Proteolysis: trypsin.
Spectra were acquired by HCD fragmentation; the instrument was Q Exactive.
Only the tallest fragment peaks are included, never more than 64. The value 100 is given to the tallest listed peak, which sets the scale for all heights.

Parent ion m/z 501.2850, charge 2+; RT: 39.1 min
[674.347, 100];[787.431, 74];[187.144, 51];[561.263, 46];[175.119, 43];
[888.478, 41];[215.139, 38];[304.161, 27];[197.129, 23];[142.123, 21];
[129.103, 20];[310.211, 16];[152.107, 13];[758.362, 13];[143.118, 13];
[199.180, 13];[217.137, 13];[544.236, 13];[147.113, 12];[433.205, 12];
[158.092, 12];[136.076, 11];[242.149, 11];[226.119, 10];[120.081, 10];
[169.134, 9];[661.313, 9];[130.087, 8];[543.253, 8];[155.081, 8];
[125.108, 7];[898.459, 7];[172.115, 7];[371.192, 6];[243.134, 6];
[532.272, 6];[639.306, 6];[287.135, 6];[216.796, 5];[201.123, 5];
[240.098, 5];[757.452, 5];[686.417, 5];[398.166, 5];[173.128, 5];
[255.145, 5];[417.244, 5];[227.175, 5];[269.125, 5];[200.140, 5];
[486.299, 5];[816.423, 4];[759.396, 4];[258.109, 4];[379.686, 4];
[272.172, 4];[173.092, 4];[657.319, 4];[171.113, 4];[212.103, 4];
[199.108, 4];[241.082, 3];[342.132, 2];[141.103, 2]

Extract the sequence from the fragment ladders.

With a charge of 2+, the precursor at m/z 501.2850 amounts to 1000.555 Da as a neutral molecule.

y ladder, starting at 19.018 for water plus a proton, read from the C-terminus:
y1 175.119: +156.101 = R
y2 304.161: +129.042 = E
y3 433.205: +129.044 = E
y4 561.263: +128.058 = Q
y5 674.347: +113.084 = L/I
y6 787.431: +113.084 = L/I
y7 888.478: +101.047 = T
Difference between MH+ and the last y ion: 113.08 = L/I

Match = LTILQEER, mass (calc.) = 1000.555 Da. The masses do not tell L from I, so that choice is not read from the ladders.

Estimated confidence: confident, 99%
Fragment annotation:
158.092 y1-NH3
175.119 y1
187.144 a2
197.129 b2-H2O
199.180 internal IL-CO
215.139 b2
227.175 internal IL
240.098 internal QE-H2O
242.149 internal LQ
258.109 internal QE
287.135 y2-NH3
304.161 y2
310.211 b3-H2O
371.192 internal LQE
433.205 y3
543.253 y4-H2O
544.236 y4-NH3
561.263 y4
657.319 y5-NH3
674.347 y5
787.431 y6
888.478 y7